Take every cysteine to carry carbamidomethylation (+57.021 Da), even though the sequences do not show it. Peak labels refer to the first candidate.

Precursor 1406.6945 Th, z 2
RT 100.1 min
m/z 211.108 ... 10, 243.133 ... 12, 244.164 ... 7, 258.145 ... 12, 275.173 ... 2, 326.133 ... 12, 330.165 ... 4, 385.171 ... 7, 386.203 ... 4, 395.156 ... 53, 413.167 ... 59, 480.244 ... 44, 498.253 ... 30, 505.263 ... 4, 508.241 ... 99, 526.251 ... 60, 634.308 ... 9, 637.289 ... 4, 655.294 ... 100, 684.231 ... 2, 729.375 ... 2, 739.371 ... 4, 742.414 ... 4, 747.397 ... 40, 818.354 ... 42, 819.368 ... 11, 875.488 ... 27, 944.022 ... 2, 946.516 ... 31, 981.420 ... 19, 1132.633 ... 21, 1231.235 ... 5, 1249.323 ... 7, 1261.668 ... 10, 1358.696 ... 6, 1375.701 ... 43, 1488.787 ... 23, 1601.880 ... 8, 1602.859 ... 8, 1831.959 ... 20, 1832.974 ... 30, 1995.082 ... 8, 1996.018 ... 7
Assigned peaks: 275.173 y2, 505.263 y4, 634.308 y5, 747.397 y6, 875.488 y7, 946.516 y8, 1132.633 y10, 1261.668 y11, 1375.701 y12, 1488.787 y13, 1601.880 y14, 1831.959 y16, 211.108 b2, 326.133 b3, 413.167 b4, 526.251 b5, 655.294 b6, 818.354 b7, 981.420 b8, 258.145 y2-NH3, 386.203 y3-H2O, 729.375 y6-H2O, 1358.696 y12-NH3, 395.156 b4-H2O, 508.241 b5-H2O, 637.289 b6-H2O, 385.171 a4, 498.253 a5, 243.133 IE internal, 330.165 SIE internal, 1832.974 y16 13C
Assignment: (-17.03)-QVDSIEYYTELINESVAKLETEQK
Reliability: secure
Could also be: nothing close
Monoisotopic mass: 2811.3702 Da | Precursor mass error: +1.5 ppm | Intensity explained: 88% | Cleavages seen: 18 of 23 | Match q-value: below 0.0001 | Neutral mass: 2811.374 Da | Order taken from the database: Q1-V2, T9-E10, S15-V16, T21-E22, Q23-K24

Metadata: Sample source (organism): Arabidopsis thaliana. The sample was digested using trypsin. The measurements were made on Q Exactive.